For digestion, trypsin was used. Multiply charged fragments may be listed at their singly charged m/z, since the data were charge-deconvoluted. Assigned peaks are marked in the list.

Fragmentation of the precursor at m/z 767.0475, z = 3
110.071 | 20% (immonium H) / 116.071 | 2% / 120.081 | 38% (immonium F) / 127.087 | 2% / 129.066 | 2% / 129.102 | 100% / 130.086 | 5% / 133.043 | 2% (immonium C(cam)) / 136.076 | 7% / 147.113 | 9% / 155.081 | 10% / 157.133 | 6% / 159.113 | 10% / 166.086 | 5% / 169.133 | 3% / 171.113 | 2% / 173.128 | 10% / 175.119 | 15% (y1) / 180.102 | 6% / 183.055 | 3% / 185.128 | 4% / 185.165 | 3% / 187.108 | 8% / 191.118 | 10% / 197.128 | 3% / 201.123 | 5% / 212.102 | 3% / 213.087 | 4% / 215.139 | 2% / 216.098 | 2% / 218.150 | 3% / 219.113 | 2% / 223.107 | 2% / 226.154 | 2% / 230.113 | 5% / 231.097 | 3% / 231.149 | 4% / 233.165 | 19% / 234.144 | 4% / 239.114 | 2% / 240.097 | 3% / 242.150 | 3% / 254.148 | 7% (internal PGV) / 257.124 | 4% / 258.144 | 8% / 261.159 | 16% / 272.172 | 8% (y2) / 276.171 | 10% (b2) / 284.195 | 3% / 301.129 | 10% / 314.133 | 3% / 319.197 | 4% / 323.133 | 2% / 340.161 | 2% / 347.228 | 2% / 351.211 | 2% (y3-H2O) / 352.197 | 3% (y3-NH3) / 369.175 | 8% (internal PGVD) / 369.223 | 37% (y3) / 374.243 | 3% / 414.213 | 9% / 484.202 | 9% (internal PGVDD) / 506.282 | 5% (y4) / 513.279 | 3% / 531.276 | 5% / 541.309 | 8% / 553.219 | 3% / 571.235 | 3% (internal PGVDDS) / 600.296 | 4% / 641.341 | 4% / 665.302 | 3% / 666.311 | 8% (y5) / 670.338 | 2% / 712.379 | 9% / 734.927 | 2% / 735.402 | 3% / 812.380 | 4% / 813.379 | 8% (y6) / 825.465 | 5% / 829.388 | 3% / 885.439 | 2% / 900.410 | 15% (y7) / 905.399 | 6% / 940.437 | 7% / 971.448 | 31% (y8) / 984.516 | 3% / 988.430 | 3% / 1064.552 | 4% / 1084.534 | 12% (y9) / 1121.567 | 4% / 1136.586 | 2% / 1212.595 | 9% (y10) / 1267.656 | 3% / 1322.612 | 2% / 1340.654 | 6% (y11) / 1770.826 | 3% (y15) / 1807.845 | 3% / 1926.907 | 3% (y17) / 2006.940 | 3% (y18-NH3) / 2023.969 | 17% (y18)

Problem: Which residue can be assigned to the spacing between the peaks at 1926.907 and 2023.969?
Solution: The spacing of 97.062 matches proline (P), whose residue mass is 97.053.

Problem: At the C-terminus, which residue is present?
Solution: Arginine, R.

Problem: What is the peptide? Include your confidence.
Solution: FKPGVDDSLQQIASFC[Carbamidomethyl]HPPR (prob. 99%)

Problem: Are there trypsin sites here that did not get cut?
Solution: Zero missed sites.